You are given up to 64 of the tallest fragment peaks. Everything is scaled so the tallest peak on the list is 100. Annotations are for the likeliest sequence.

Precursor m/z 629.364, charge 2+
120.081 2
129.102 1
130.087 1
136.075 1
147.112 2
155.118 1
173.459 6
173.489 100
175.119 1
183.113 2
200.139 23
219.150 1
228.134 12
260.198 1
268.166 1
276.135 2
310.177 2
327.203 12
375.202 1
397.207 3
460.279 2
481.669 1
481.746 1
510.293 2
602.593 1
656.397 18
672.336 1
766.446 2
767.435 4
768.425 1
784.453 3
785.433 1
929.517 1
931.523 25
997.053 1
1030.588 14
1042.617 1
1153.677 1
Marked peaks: 120.081: immonium F | 129.102: y1-H2O | 130.087: y1-NH3 | 147.112: y1 | 200.139: a2 | 228.134: b2 | 260.198: y2 | 268.166: internal PVA | 276.135: internal FQ | 310.177: b3-NH3 | 327.203: b3 | 375.202: internal VFQ | 397.207: internal PVAE | 460.279: y4 | 510.293: internal PVAEL | 656.397: y6 | 766.446: y7-H2O | 767.435: y7-NH3 | 784.453: y7 | 931.523: y8 | 1030.588: y9
Match: NLVFQPVAELK
Match probability: 99%
Chemical formula: C59H96N14O16
Theoretical neutral mass: 1256.7129 Da
Matched intensity: 52%
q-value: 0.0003
Precursor neutral mass: 1256.713 Da

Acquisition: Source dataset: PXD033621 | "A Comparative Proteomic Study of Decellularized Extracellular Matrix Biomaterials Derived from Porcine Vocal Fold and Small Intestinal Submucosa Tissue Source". The sample material stems from Sus scrofa. The study compares the proteomes of decellularized extracellular matrix (dECM) biomaterials from two porcine tissue sources. Native vocal fold tissue, vocal fold dECM, and a commercial small intestinal submucosa dECM were each analysed in six runs. Recorded for this sample: material: small intestinal submucosa; treatment: decellularized (commercial). The peptides come from proteins digested with trypsin. The spectra were recorded on Orbitrap Fusion.